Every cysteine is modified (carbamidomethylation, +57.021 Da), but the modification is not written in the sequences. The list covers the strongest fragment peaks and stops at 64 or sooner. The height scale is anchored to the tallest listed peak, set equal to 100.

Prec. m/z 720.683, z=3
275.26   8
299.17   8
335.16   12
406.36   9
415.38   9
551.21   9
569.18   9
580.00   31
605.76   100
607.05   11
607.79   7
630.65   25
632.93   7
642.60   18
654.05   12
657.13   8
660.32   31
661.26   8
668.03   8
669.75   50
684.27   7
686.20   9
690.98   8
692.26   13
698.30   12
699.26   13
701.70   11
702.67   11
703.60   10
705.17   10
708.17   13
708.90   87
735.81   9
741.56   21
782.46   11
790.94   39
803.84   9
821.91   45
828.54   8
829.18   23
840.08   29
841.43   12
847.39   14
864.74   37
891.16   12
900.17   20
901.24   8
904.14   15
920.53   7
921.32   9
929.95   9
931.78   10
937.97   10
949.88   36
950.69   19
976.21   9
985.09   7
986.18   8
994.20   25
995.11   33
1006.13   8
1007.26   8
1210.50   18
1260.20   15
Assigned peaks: y3 = 335.16; y5 = 569.18; b5 = 580.00; y11++ = 605.76; b11++ = 630.65; b12-H2O++ = 657.13; y12++ = 669.75; b6-H2O = 690.98; b6 = 708.90; y14++ = 790.94; b7 = 821.91; y7 = 829.18; b15++ = 840.08; y15++ = 864.74; y8 = 900.17; y8 isotope = 901.24; y16++ = 929.95; y17++ = 994.20; y11 = 1210.50; b11 = 1260.20
Proposed sequence: TAEMFEIQPNVALM[Oxidation]SFSTK
Confidence in the match: 0.99
Modifications: oxidation on M14
Matched intensity: 53%
Backbone bonds with an ion: 12 of 18
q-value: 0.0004
Protein match: Phosphate acetyltransferase (C8U37_12332, A0A2T5IBR3)
Protein positions: 224-242
Organism: Trichococcus patagoniensis
Observed mass: 2159.027 Da
Order not shown by the fragments: T1-A2, P9-V11, L13-M14, S17-K19

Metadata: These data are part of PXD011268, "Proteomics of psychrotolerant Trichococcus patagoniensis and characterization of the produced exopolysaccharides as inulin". Derived from Trichococcus patagoniensis. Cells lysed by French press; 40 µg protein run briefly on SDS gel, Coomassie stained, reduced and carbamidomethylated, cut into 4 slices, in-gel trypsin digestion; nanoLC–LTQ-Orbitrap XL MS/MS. Experimental condition: strain: DSM 18806T; material: cells; treatment: growth at 30 °C; extract: French press lysate, in-gel tryptic digest; fraction: gel slice c. Proteins were subjected to digestion with trypsin. The method of fragmentation was CID. Low-resolution MS/MS; allow 0.5 m/z on fragment masses.